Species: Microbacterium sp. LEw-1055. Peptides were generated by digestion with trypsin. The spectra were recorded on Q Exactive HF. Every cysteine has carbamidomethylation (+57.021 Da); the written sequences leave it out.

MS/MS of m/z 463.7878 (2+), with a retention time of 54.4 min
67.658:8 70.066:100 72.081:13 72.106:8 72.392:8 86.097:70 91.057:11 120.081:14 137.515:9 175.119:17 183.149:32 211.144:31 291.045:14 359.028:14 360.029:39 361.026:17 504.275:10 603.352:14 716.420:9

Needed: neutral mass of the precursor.
That works out to 925.561 Da: (m/z − 1.00728) × 2.

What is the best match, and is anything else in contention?
- LPLVTEVR (99%)

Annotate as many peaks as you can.
imm. P 70.066; imm. V 72.081; imm. L/I 86.097; y1 175.119; a2 183.149; b2 211.144; y4 504.275; y5 603.352; y6 716.420